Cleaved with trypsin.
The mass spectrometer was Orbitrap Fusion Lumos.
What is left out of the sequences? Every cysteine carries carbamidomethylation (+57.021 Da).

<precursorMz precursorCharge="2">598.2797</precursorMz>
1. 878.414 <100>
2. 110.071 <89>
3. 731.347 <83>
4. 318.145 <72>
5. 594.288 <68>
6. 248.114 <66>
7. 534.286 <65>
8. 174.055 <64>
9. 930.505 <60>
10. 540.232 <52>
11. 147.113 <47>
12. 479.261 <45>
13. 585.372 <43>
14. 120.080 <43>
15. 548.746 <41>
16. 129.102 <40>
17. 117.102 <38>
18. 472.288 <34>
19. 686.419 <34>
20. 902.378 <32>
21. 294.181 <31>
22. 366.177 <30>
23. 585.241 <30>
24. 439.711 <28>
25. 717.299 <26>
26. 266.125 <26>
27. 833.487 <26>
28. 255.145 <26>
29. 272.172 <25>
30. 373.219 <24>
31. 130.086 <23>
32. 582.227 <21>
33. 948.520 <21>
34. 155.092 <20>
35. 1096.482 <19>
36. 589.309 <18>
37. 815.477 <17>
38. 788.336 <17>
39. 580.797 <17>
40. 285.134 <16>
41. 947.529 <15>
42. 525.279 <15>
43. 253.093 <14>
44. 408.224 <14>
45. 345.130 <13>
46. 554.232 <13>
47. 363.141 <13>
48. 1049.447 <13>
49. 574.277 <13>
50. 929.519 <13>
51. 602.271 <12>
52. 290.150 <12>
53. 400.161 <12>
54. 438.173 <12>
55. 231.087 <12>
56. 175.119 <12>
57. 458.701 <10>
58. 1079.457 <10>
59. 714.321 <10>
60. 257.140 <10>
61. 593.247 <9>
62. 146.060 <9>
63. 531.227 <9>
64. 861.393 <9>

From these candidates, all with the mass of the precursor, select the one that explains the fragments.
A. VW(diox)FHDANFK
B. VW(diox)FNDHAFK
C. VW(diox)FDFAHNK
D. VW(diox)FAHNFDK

VW(diox)FHDANFK (A). Matched b and y fragment ions: 17 for A, 11 for B, 9 for C and 9 for D.

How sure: probable, 90%
Peak annotations: 878.414 = y7 | 110.071 = H immonium | 731.347 = y6 | 318.145 = b2 | 594.288 = y5 | 540.232 = y8-NH3(2+) | 147.113 = y1 | 479.261 = y4 | 120.080 = F immonium | 548.746 = y8(2+) | 129.102 = y1-H2O | 902.378 = b7 | 294.181 = y2 | 366.177 = y6(2+) | 439.711 = y7(2+) | 717.299 = b5 | 130.086 = y1-NH3 | 1096.482 = y8 | 788.336 = b6 | 285.134 = internal FH | 253.093 = internal HD | 408.224 = y3 | 1049.447 = b8 | 574.277 = a4 | 602.271 = b4 | 290.150 = a2 | 400.161 = internal FHD | 438.173 = internal HDAN | 1079.457 = y8-NH3 | 714.321 = y6-NH3 | 257.140 = internal FH-CO | 861.393 = y7-NH3